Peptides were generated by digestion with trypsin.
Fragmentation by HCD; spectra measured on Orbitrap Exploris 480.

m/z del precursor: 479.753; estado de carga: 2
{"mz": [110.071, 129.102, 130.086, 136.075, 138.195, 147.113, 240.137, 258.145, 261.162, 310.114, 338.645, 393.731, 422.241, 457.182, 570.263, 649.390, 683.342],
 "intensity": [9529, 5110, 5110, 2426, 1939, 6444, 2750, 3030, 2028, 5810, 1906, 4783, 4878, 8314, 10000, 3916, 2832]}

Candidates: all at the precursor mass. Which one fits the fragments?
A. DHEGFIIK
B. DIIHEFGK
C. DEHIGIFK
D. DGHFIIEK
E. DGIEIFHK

D, that is, DGHFIIEK. How many b and y ions match? 2 for A, 3 for B, 2 for C, 8 for D and 3 for E.

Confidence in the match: near certain, 99%
Fragment annotation: 147.11 [y1] | 649.39 [y5] | 393.73 [y6++] | 422.24 [y7++] | 310.11 [b3] | 457.18 [b4] | 570.26 [b5] | 683.34 [b6] | 129.10 [y1-H2O] | 130.09 [y1-NH3] | 258.15 [y2-H2O] | 261.16 [int. FI] | 110.07 [imm. H]